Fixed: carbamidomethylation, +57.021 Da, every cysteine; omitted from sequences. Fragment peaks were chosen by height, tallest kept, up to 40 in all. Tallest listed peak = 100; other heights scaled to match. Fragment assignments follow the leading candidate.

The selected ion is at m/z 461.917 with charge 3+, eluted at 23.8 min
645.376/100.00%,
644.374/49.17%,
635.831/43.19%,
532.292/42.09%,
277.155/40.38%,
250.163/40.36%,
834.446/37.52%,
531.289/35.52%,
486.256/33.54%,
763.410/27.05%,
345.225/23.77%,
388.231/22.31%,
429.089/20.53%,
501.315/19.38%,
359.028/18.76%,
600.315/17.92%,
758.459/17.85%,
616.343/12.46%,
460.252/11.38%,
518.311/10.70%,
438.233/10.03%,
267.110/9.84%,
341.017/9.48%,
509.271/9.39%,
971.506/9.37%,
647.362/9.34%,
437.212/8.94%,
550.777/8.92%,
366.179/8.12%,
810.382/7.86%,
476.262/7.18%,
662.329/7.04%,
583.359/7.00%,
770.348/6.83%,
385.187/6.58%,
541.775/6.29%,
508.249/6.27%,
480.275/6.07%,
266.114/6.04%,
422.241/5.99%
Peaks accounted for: y4 388.231, y5 +L 501.315, y6 +D 616.343, y7 +F 763.410, y8 +A 834.446, y9 +H 971.506, y9^2+ 486.256, y10^2+ +E 550.777, y11^2+ +V 600.315, y12^2+ +A 635.831, y10-H2O^2+ 541.775, b5-H2O 532.292, int VEH 366.179, int AVEH 437.212
Candidate peptides: {"IAVEHAFDLGGVR": "almost certain, 99%"}
Monoisotopic mass: 1382.7306 Da | Explained intensity: 38% | Backbone bonds with an ion: 9 of 12 | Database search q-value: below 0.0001 | Protein match: Soluble pyridine nucleotide transhydrogenase (sthA, Q1D9P2) | Location: 329-341 | Observed mass: 1382.729 Da | Order not shown by the fragments: G10-R13

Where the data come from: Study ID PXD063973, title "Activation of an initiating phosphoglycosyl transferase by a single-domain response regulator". Species of origin: Myxococcus xanthus DK 1622. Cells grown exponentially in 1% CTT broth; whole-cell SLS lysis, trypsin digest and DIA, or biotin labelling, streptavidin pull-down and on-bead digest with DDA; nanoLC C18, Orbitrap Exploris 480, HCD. Protease: trypsin. MS2 spectra: HCD, acquired on Orbitrap Exploris 480.